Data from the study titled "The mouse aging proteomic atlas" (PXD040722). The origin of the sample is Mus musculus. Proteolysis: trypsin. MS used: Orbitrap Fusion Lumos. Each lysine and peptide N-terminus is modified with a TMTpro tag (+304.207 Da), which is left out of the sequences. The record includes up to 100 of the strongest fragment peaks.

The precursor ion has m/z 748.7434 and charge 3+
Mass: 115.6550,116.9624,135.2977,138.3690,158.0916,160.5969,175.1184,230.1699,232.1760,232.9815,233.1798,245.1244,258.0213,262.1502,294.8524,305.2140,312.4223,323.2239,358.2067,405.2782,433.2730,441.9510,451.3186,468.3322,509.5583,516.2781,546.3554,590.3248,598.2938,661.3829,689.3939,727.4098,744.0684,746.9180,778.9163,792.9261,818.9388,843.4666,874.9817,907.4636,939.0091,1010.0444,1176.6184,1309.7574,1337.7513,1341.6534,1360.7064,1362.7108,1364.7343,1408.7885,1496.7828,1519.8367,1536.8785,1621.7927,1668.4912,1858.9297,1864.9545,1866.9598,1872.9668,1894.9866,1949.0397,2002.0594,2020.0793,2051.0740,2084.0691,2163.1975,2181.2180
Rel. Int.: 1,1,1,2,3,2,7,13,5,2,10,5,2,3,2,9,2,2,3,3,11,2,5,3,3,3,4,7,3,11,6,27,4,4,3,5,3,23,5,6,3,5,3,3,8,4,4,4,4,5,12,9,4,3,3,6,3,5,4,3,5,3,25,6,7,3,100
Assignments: {"158.0916": "y1-NH3", "175.1184": "y1", "245.1244": "y2-NH3", "262.1502": "y2", "305.2140": "cleaved tag", "358.2067": "y3-NH3", "405.2782": "a1", "433.2730": "b1", "546.3554": "b2", "590.3248": "y5", "661.3829": "b3", "689.3939": "y6", "727.4098": "prec-CH4SO^3+", "818.9388": "b9-H2O^2+", "843.4666": "y8-CH4SO", "907.4636": "y8", "1309.7574": "a6", "1337.7513": "b6", "1408.7885": "b7", "1519.8367": "y11-CH4SO"}
Call: QLDEKDAM(+15.99)VSQLSR
Estimated confidence: confident
Modified residues: oxidation on M8 | Monoisotopic mass: 2243.2077 Da | Mass error: +0.3 ppm | Intensity explained: 34% | Taxon: Mus musculus | Stretches of unproven order: E4-D6, S10-L12